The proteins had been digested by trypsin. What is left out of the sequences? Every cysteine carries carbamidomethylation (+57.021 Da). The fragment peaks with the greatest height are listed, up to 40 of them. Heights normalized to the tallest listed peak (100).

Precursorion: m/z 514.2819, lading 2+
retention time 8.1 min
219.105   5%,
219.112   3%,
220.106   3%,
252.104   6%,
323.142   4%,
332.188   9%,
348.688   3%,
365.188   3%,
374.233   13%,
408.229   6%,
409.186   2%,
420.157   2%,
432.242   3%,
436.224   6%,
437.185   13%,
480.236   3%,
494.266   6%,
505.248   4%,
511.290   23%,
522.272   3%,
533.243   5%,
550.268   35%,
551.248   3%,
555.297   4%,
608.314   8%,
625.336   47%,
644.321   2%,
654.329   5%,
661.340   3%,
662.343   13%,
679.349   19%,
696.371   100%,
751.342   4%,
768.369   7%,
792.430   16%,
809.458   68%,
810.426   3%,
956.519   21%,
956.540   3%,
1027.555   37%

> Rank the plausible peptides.
AFIANHNIK 99%

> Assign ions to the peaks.
  219.112 b2
  323.142 internal-ANH
  332.188 b3
  348.688 y6++
  365.188 internal-HNI
  374.233 y3
  436.224 internal-IANH
  437.185 internal-ANHN
  494.266 y4-NH3
  511.290 y4
  608.314 y5-NH3
  625.336 y5
  654.329 b6
  679.349 y6-NH3
  696.371 y6
  751.342 b7-NH3
  768.369 b7
  792.430 y7-NH3
  809.458 y7
  956.540 y8
  1027.555 parent

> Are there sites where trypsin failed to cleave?
Missed sites: 0.